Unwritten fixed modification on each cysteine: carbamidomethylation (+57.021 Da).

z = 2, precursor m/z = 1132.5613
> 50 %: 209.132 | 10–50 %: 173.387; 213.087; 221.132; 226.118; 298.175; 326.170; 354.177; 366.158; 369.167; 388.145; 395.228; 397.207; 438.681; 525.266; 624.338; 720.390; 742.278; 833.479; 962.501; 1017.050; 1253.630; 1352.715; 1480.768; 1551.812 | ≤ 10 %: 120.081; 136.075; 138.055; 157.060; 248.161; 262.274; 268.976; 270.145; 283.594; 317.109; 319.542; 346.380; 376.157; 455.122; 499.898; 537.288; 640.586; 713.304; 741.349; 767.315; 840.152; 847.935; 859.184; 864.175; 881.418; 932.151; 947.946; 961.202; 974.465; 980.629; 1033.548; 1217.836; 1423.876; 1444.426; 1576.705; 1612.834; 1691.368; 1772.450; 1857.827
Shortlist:
#1 (+43.01)-SGEAPDLAQVGYAELPEVFTK, probability 85%
Mods: carbamylation on the N-terminus; Formula: C101H154N24O35; Monoisotopic mass: 2263.1008 Da; Mass error: +3.2 ppm; Intensity explained: 31%; Cleavages seen: 12 of 20; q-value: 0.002; Order not fixed by the main ion series: S1-E3, P5-L7, G11-Y12, P16-V18, T20-K21
Fragment matches: 120.081 = immonium F; 136.075 = immonium Y; 248.161 = y2; 317.109 = b3; 326.170 = int PDL; 388.145 = b4; 395.228 = y3; 397.207 = int APDL; 525.266 = int PDLAQ; 713.304 = b7; 720.390 = y6; 833.479 = y7; 962.501 = y8; 1033.548 = y9; 1253.630 = y11; 1352.715 = y12; 1480.768 = y13; 1551.812 = y14

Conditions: The sample: organism: human gut microbiota; material: fecal microbes (stool). Enzyme: trypsin. Note that the data were acquired on Orbitrap Fusion with HCD fragmentation.